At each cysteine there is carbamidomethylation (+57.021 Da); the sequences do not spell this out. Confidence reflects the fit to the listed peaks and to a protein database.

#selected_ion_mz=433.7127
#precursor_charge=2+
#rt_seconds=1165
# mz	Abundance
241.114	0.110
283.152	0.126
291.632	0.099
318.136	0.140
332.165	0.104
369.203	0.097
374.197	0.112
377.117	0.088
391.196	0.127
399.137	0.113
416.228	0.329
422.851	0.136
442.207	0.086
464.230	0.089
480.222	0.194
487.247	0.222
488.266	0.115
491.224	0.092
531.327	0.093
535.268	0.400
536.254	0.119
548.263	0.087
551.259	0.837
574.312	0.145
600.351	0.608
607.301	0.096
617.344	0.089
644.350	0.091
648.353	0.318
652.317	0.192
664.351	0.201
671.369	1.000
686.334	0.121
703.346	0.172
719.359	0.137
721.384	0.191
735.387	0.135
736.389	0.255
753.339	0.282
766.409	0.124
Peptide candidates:
1) MAIAASM[Oxidation]R, likely
2) M[Oxidation]AIAASMR, unlikely
From protein: Small ribosomal subunit protein uS3 (rpsC, A5FMZ4)
Protein positions: 135-142
Taxon: Flavobacterium johnsoniae
Annotation (first sequence): 480.222 y4, 551.259 y5, 664.351 y6, 735.387 y7, 416.228 y4-CH4SO

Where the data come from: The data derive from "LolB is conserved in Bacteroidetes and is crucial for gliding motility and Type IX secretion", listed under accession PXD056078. The sample analysed here came from Flavobacterium johnsoniae. Proteins were subjected to digestion with trypsin. Instrument of acquisition: timsTOF Pro.